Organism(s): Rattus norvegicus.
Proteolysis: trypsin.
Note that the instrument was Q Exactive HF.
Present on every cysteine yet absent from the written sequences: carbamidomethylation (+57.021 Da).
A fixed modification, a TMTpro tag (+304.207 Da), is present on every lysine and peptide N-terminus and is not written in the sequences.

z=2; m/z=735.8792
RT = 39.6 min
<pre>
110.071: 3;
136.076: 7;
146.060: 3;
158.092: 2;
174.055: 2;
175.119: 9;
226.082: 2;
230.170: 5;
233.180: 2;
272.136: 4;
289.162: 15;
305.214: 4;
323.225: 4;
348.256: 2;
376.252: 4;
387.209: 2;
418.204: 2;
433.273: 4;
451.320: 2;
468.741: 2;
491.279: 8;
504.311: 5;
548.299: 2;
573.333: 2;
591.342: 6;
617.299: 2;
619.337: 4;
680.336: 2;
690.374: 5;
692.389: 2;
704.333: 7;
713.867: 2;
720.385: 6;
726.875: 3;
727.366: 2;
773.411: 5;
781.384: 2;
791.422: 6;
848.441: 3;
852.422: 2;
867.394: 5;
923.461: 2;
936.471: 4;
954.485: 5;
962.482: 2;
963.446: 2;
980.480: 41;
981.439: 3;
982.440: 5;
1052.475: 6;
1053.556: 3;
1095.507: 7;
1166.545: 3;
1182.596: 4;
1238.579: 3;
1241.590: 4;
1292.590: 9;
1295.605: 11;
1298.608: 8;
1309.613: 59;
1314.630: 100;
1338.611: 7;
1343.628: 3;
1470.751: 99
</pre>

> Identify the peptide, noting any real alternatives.
ADGAATYVENR
Match confidence: very high

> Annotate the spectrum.
175.119 [y1] | 289.162 [y2] | 418.204 [y3] | 680.336 [y5] | 781.384 [y6] | 852.422 [y7] | 923.461 [y8] | 980.480 [y9] | 1095.507 [y10] | 376.252 [b1] | 491.279 [b2] | 548.299 [b3] | 619.337 [b4] | 690.374 [b5] | 791.422 [b6] | 954.485 [b7] | 1053.556 [b8] | 1182.596 [b9] | 158.092 [y1-NH3] | 272.136 [y2-NH3] | 963.446 [y9-NH3] | 773.411 [b6-H2O] | 936.471 [b7-H2O] | 348.256 [a1] | 591.342 [a4] | 726.875 [precursor-H2O++] | 727.366 [precursor-NH3++] | 1470.751 [precursor] | 136.076 [Y immonium] | 305.214 [cleaved tag]

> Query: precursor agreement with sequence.
The theoretical m/z is 735.8790, which gives an error of +0.2 ppm.

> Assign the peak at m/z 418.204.
m/z 418.204 represents y3, namely the last 3 residues (ENR), charge 1+.